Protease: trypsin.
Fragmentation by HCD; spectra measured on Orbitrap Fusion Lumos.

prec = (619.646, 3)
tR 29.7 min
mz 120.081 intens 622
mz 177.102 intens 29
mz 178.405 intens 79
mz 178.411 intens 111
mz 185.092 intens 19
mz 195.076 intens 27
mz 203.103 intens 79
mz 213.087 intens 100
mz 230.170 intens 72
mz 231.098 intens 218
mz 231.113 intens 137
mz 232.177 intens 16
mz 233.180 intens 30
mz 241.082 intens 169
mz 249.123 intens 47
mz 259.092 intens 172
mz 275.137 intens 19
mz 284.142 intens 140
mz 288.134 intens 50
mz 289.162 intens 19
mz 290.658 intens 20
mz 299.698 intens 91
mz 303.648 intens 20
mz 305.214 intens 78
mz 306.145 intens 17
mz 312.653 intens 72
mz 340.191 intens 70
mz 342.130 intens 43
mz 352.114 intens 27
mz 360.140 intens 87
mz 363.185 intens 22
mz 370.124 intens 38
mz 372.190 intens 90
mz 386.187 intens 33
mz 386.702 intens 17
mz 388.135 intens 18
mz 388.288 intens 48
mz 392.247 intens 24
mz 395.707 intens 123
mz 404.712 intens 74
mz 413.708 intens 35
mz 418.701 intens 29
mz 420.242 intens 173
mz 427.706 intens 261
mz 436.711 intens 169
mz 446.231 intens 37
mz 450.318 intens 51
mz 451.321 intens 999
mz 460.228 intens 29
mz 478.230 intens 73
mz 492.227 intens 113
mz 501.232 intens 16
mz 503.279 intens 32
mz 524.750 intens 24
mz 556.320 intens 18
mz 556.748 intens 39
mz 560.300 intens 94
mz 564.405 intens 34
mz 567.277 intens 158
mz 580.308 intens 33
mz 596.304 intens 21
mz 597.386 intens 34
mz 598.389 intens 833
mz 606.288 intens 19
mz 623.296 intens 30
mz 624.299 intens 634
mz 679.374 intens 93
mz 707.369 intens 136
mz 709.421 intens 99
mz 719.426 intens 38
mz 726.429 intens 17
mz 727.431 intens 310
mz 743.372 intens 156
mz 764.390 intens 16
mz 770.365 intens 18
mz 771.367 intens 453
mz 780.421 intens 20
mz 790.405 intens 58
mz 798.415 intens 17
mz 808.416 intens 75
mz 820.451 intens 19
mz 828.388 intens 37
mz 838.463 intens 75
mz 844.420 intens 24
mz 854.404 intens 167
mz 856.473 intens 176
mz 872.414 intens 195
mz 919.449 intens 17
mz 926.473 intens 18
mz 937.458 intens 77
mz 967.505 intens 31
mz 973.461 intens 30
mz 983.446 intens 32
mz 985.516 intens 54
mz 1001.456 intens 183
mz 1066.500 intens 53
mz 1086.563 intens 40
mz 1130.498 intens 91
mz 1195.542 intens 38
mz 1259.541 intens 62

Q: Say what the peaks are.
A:
| m/z | ion |
|---|---|
| 120.081 | immonium F |
| 203.103 | TE-CO internal |
| 213.087 | TE-H2O internal |
| 231.098 | TE internal |
| 231.113 | FT-H2O internal |
| 241.082 | EE-H2O internal |
| 249.123 | FT internal |
| 259.092 | EE internal |
| 288.134 | GFT-H2O internal |
| 299.698 | y2^2+ |
| 305.214 | cleaved tag |
| 306.145 | GFT internal |
| 342.130 | TEE-H2O internal |
| 360.140 | TEE internal |
| 370.124 | EEE-H2O internal |
| 388.135 | EEE internal |
| 392.247 | a1 |
| 420.242 | b1 |
| 451.321 | y1 |
| 503.279 | b2-CH4SO |
| 560.300 | b3-CH4SO |
| 567.277 | b2 |
| 596.304 | a3 |
| 598.389 | y2 |
| 606.288 | b3-H2O |
| 624.299 | b3 |
| 707.369 | b4-CH4SO |
| 709.421 | y3-H2O |
| 727.431 | y3 |
| 743.372 | a4 |
| 771.367 | b4 |
| 808.416 | b5-CH4SO |
| 838.463 | y4-H2O |
| 844.420 | a5 |
| 854.404 | b5-H2O |
| 856.473 | y4 |
| 872.414 | b5 |
| 937.458 | b6-CH4SO |
| 967.505 | y5-H2O |
| 973.461 | a6 |
| 983.446 | b6-H2O |
| 985.516 | y5 |
| 1001.456 | b6 |
| 1066.500 | b7-CH4SO |
| 1086.563 | y6 |
| 1130.498 | b7 |
| 1195.542 | b8-CH4SO |
| 1259.541 | b8 |

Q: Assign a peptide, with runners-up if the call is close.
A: [TMTpro]-DM[Oxidation]GFTEEEFK[TMTpro]
Confidence: confident, 99%

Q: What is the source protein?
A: Adenosine deaminase (ADA, P00813), residues 314 to 323.

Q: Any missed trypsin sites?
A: Zero missed sites.

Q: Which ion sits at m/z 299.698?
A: The peak at m/z 299.698 comes from y2^2+, that is, the last 2 residues (FK), charge 2+.